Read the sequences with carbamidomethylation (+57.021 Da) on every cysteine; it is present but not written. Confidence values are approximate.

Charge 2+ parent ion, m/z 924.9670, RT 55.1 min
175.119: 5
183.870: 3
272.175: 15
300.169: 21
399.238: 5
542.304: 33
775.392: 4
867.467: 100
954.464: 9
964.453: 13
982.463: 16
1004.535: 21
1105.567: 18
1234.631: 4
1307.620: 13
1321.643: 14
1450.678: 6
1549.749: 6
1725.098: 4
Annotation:
m/z 175.119: y1 +R
m/z 542.304: y5
m/z 867.467: y8 +PVE
m/z 1004.535: y9 +H
m/z 1105.567: y10 +T
m/z 1234.631: y11 +E
m/z 1321.643: y12 +S
m/z 1450.678: y13 +E
m/z 1549.749: y14 +V
m/z 775.392: y14++
m/z 300.169: b2 +WL
m/z 399.238: b3 +V
m/z 982.463: b8
m/z 1307.620: b11 +PVE
m/z 964.453: b8-H2O
m/z 272.175: a2
m/z 954.464: a8
Call: WLVESETHPVEPAAQR [99%]
Mass error: +1.5 ppm
Explained intensity: 98%
Bonds covered: 9 of 15
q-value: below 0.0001
Precursor neutral mass: 1847.919 Da
Order taken from the database: W1-L2, P9-E11, P12-Q15

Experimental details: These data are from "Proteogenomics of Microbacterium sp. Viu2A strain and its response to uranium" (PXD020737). Organism: Microbacterium sp. The sample: strain: Viu2A. Enzymatic digestion was performed using trypsin. The spectra were recorded on Q Exactive HF.